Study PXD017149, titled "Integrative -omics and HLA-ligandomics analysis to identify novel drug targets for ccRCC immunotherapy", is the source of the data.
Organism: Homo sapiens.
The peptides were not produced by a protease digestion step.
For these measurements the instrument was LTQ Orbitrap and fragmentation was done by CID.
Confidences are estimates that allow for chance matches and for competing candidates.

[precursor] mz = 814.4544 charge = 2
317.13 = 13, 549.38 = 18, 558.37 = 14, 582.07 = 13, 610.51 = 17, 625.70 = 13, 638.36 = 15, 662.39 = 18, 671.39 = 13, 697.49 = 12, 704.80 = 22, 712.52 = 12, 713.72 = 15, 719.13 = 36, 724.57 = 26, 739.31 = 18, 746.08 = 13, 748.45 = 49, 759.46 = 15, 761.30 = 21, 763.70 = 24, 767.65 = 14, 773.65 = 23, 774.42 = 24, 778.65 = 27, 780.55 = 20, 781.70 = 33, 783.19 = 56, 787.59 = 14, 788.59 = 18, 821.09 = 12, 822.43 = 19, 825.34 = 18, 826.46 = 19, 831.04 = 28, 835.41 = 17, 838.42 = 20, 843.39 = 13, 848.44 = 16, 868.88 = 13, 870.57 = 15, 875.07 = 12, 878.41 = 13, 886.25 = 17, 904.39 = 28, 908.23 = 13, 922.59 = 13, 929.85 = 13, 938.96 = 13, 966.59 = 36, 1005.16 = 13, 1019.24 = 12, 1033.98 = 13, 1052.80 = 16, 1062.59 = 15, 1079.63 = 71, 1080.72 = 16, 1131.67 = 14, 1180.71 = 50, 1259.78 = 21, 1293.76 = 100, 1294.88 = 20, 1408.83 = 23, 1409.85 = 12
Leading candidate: GVIVKINNQLTLDSN
Estimated confidence: 0.55
Observed mass: 1626.894 Da
Annotated peaks: [(671.39, "y12-NH3²⁺"), (748.45, "b14²⁺"), (966.59, "b9"), (1079.63, "b10"), (1180.71, "b11"), (1293.76, "b12"), (1408.83, "b13"), (1409.85, "b13 isotope")]